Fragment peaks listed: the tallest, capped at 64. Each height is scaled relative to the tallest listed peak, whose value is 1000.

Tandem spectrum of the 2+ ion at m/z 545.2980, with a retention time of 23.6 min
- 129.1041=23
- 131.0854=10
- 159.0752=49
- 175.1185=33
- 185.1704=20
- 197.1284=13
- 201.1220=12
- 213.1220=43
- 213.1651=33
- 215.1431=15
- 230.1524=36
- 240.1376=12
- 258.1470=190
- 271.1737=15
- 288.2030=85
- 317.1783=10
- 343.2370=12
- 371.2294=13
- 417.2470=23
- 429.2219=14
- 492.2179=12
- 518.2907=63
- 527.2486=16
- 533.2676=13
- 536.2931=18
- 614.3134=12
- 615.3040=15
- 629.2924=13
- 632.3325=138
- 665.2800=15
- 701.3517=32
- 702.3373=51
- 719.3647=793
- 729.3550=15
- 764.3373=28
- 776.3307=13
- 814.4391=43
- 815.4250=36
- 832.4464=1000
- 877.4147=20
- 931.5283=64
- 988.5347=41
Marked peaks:
159.0752  b2
175.1185  y1
201.1220  int. LS
230.1524  a3
240.1376  b3-H2O
258.1470  b3
271.1737  y2-NH3
288.2030  y2
371.2294  b4
417.2470  y3
518.2907  y4
536.2931  p-H2O^2
614.3134  y5-H2O
615.3040  y5-NH3
632.3325  y5
701.3517  y6-H2O
702.3373  y6-NH3
719.3647  y6
814.4391  y7-H2O
815.4250  y7-NH3
832.4464  y7
931.5283  y8
988.5347  y9
Assignment: TGVLSNTELR, probability 99%
Mods: none; Precursor error: -1.0 ppm; Bonds covered: 9 of 9; Observed mass: 1088.581 Da; Order not shown by the fragments: none

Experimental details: This sample is of Cyprinus carpio origin. Sample conditions: material: skin mucus; treatment: non-exposed control; group: non-exposed control. Peptides were generated by digestion with trypsin. MS instrument: TripleTOF 5600.